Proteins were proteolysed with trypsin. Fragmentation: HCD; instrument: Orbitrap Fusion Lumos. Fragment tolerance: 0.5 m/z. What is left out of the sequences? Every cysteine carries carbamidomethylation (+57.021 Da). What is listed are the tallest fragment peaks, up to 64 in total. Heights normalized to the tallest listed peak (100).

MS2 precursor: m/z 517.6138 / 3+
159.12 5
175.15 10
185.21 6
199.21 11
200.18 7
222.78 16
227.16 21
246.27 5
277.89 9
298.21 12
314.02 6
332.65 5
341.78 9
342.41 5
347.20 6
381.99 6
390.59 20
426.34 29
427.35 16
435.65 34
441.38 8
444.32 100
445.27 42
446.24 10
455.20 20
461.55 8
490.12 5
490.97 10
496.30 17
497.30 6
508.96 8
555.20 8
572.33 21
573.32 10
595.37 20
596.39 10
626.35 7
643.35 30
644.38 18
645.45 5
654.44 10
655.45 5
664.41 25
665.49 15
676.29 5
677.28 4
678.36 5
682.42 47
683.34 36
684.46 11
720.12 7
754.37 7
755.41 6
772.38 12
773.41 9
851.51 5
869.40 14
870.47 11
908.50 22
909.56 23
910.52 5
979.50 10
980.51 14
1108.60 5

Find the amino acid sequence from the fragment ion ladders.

The neutral mass is 1549.820 Da for the 3+ precursor at m/z 517.6138.

Starting from water plus a proton (19.018), the y series reads from the C-terminus:
y1 175.15: +156.13 = R
y2 246.27: +71.12 = A
y3 347.20: +100.93 = T
y4 444.32: +97.12 = P
y5 572.33: +128.01 = K/Q
y6 643.35: +71.02 = A
y7 772.38: +129.03 = E
y8 869.40: +97.02 = P
Whole peptide (MH+) minus the last y ion: 681.43 = an unassigned stretch

The b ions, taken from the N-terminus, build up from a proton (1.007):
b? 496.30: +495.29 = an unassigned stretch
b? 595.37: +99.07 = V
b? 682.42: +87.05 = S
b? 908.50: +226.08 = maybe E + P, or L/I + L/I; order not shown
b? 979.50: +71.00 = A

These singly charged ions give only part of the sequence: (495.29 Da)VSPEA(K/Q)PTAR.

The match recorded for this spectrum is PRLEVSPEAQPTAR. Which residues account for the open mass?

- PRLE: calculated 495.281, observed 495.29
Peptide mass: 1549.821 Da (calculated).

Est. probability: 0.99
Labelled peaks: [(175.15, "y1"), (222.78, "y4++"), (246.27, "y2"), (298.21, "b5++"), (341.78, "b6++"), (347.20, "y3"), (390.59, "b7++"), (426.34, "y8-H2O++ or y4-H2O"), (435.65, "y8++"), (444.32, "y4"), (445.27, "y4 M+1"), (455.20, "b8++"), (496.30, "b4"), (497.30, "b4 M+1"), (572.33, "y5"), (573.32, "y5 M+1"), (595.37, "b5"), (596.39, "b5 M+1"), (626.35, "y6-NH3"), (643.35, "y6"), (654.44, "a6"), (664.41, "b6-H2O"), (682.42, "b6"), (754.37, "y7-H2O"), (772.38, "y7"), (851.51, "y8-H2O"), (869.40, "y8"), (908.50, "b8"), (979.50, "b9")]